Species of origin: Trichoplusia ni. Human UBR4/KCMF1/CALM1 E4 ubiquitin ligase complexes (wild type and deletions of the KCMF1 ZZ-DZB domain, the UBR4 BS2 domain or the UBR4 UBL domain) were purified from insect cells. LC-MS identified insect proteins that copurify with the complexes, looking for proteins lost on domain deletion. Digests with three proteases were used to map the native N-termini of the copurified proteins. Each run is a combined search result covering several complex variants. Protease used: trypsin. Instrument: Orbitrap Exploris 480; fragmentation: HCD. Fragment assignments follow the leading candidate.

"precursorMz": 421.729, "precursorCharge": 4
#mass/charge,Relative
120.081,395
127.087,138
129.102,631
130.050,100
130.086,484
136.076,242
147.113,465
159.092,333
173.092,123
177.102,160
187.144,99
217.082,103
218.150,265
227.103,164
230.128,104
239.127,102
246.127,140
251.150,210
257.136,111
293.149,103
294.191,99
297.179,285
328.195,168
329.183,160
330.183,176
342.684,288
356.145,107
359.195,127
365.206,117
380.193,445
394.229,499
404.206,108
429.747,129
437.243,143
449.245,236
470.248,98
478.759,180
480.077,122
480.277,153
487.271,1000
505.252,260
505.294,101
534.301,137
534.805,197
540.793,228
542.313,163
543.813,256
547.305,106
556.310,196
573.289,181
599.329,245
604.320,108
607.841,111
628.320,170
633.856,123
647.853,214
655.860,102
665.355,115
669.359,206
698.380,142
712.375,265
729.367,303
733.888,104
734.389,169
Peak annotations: {"imm. F": 120.081, "y1-H2O": 129.102, "y1-NH3": 130.086, "y1": 147.113, "y2": 218.150, "b2-H2O": 239.127, "b2": 257.136, "y3-H2O": 329.183, "int. PEE": 356.145, "b3": 404.206, "b7^2+": 449.245, "b4": 505.252, "y9^2+": 540.793, "b9-H2O^2+": 547.305, "b9^2+": 556.310, "y5": 573.289, "b5": 604.320, "b11^2+": 669.359, "b12^2+": 733.888, "b12^2+ iso1": 734.389}
Possible sequences:
  [Carbamyl]-GRFTVHRITPEEAK, probability 70%